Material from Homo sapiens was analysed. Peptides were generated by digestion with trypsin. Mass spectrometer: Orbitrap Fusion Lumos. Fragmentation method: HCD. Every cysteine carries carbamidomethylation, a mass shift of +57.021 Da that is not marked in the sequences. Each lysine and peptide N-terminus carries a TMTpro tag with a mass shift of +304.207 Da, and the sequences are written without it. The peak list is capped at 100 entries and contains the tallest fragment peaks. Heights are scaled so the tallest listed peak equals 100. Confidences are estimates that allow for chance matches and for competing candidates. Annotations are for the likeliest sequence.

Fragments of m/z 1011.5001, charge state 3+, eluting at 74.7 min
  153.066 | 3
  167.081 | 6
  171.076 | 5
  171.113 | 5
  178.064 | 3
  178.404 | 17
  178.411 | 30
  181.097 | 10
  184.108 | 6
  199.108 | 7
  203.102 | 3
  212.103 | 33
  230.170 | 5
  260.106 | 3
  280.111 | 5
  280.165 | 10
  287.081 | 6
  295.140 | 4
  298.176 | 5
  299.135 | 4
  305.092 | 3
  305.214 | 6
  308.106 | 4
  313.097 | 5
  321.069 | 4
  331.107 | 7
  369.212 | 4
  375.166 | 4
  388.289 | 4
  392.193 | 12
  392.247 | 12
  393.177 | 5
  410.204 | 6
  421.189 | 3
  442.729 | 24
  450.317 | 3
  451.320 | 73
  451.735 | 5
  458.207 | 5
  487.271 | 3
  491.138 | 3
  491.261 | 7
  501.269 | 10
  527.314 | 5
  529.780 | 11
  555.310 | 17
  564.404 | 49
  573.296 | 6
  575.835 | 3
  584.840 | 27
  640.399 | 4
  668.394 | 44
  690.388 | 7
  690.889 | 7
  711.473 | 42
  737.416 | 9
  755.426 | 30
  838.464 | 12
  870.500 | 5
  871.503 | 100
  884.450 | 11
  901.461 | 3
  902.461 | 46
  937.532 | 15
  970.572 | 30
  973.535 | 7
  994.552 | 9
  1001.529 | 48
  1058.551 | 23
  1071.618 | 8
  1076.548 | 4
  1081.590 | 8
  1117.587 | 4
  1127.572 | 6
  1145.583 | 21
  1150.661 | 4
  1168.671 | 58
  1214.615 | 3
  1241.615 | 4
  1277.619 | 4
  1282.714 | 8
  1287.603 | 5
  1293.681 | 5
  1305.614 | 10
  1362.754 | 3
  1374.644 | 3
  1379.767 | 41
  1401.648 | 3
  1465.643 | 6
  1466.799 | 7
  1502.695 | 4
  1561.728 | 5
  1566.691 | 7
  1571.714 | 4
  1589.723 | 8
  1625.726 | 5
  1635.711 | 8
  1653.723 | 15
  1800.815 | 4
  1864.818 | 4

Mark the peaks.
451.320 = y1 +K, 564.404 = y2 +L, 711.473 = y3 +F, 871.503 = y4 +C, 970.572 = y5 +V, 1071.618 = y6 +T, 1168.671 = y7 +P, 584.840 = y7^2+, 1282.714 = y8 +N, 1379.767 = y9 +P, 690.388 = y9^2+, 1466.799 = y10 +S, 392.247 = b1 +S, 555.310 = b2 +Y, 668.394 = b3 +L, 755.426 = b4 +S, 902.461 = b5 +M[+15.9949], 1001.529 = b6 +V, 1058.551 = b7 +G, 1145.583 = b8 +S, 1305.614 = b9 +C, 1465.643 = b10 +C, 1566.691 = b11 +T, 1653.723 = b12 +S, 1864.818 = b14 +PN, 1150.661 = y7-H2O, 575.835 = y7-H2O^2+, 737.416 = b4-H2O, 838.464 = b5-CH4SO, 884.450 = b5-H2O, 937.532 = b6-CH4SO, 994.552 = b7-CH4SO, 1081.590 = b8-CH4SO, 1127.572 = b8-H2O, 1241.615 = b9-CH4SO, 1287.603 = b9-H2O, 1401.648 = b10-CH4SO, 1502.695 = b11-CH4SO, 1589.723 = b12-CH4SO, 1635.711 = b12-H2O, 1800.815 = b14-CH4SO, 527.314 = a2, 640.399 = a3, 973.535 = a6, 1117.587 = a8, 1277.619 = a9, 1625.726 = a12, 171.113 = internal PT-CO, 181.097 = internal PT-H2O, 184.108 = internal PN-CO, 199.108 = internal PT, 212.103 = internal PN, 260.106 = internal VC, 280.111 = internal CF-CO, 280.165 = internal PTV-H2O, 287.081 = internal GSC-H2O, 298.176 = internal PTV, 299.135 = internal SPN, 305.092 = internal GSC, 308.106 = internal CF, 321.069 = internal CC, 410.204 = internal PNPT, 421.189 = internal CFL, 458.207 = internal PTVC, 305.214 = tag ion, 690.889 = y9^2+ M+1

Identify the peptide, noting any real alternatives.
- SYLSM[+15.9949]VGSCCTSPNPTVCFLK, probability 99%

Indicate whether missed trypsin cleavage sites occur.
Missed sites: 0.